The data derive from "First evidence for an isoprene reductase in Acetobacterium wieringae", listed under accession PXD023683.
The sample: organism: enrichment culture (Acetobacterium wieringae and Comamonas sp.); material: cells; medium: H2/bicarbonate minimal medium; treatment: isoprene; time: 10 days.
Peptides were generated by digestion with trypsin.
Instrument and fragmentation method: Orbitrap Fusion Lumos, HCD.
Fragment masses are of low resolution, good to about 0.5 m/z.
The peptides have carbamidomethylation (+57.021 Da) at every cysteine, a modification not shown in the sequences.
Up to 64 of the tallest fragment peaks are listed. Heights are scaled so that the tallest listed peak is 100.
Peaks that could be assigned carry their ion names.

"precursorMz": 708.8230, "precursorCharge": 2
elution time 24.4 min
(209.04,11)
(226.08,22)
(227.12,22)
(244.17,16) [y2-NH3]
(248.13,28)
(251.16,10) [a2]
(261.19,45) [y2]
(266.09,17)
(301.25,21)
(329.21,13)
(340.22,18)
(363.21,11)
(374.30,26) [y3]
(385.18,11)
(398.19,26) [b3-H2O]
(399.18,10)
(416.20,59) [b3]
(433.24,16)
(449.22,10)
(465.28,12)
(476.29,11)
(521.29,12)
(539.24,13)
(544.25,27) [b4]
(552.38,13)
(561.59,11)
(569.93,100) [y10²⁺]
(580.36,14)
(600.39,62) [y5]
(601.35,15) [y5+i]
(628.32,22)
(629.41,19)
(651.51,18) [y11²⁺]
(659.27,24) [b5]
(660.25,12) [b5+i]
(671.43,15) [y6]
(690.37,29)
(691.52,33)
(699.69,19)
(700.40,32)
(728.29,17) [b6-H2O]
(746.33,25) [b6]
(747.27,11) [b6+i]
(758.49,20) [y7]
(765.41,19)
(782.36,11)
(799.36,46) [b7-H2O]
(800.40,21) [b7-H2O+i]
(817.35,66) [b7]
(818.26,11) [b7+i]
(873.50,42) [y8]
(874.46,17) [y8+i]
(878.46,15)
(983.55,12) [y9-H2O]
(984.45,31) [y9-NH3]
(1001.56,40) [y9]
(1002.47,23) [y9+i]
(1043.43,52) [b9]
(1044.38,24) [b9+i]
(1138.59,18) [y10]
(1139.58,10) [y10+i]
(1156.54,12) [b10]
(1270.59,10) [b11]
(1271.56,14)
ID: DYHQDSAPELNK (prob. 99%)
Modified residues: none; Error: -0.2 ppm; Matched intensity: 65%; Neutral mass: 1415.631 Da; Residues whose order the peaks leave open: P8-E9